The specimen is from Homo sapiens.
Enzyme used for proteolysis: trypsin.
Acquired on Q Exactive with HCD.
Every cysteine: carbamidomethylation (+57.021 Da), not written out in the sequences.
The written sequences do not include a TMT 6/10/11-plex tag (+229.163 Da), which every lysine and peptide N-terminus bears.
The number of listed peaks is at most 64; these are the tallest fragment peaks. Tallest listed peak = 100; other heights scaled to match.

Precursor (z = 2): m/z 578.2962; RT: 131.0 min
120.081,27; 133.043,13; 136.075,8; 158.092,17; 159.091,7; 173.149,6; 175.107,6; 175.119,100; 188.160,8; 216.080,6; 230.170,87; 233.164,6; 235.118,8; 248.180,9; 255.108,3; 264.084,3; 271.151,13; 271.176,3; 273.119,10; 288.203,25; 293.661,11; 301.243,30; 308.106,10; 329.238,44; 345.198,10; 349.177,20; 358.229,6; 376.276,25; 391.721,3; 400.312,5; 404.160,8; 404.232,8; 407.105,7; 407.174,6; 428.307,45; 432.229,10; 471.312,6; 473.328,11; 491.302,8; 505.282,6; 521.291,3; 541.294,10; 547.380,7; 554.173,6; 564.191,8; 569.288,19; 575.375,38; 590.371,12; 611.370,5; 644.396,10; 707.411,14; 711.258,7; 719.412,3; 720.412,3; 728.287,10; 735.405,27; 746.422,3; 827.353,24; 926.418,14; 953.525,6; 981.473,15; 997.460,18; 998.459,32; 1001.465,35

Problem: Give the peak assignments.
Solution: y1 at 175.119, y5 at 728.287, y6 at 827.353, b1 at 329.238, b2 at 428.307, b3 at 575.375, b4 at 735.405, b6 at 981.473, y1-NH3 at 158.092, y2-NH3 at 273.119, y3-NH3 at 404.160, y4-NH3 at 564.191, y5-NH3 at 711.258, a1 at 301.243, a2 at 400.312, a3 at 547.380, a4 at 707.411, p-H2O 2+ at 569.288, internal-FC at 308.106, internal-CMD at 407.105, internal-VFC at 407.174, internal-FCMD at 554.173, immonium F at 120.081, immonium C(cam) at 133.043, tag ion at 230.170

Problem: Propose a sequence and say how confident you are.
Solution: VVFCMDR
Match confidence: almost certain, 99%

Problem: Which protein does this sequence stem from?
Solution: DnaJ homolog subfamily C member 7 (DNAJC7, Q99615), residues 161 to 167.

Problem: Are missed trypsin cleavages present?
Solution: No.